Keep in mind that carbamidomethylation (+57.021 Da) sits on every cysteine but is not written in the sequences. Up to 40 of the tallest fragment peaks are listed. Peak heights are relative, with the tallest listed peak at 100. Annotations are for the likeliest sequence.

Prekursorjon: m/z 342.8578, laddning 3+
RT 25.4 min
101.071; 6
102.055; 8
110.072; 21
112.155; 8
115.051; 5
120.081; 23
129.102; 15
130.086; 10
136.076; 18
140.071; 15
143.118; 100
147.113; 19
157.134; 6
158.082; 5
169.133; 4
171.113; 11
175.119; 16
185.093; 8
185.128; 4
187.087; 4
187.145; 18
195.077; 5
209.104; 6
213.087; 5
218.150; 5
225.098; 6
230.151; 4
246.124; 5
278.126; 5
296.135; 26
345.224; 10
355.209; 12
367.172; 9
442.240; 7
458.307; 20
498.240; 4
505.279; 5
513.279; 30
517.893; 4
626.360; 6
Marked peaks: y1 +K = 147.113, y2 +A = 218.150, y3 +H = 355.209, y4 +S = 442.240, y5 +A = 513.279, y6 +I = 626.360, b2 +GI = 171.113, y1-H2O = 129.102, y1-NH3 = 130.086, a2 = 143.118, int(IA-CO) = 157.134, int(IA) = 185.128, int(HA) = 209.104, int(SH) = 225.098, int(ASH-H2O) = 278.126, int(ASH) = 296.135, int(ASHA) = 367.172, Imm-E = 102.055, Imm-H = 110.072
Match: GIETIASHAK
Match probability: 0.99
Also possible: nothing close
Elemental formula: C44H75N13O15; Error: +1.0 ppm; Intensity explained: 62%; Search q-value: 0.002; Measured neutral mass: 1025.552 Da; Stretches of unproven order: G1-I2, E3-T4

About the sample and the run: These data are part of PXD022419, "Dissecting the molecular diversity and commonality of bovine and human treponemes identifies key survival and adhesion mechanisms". Experimental condition: organism: Treponema pedis; material: cell pellet. Enzymatic digestion was performed using trypsin. Acquisition instrument: Q Exactive.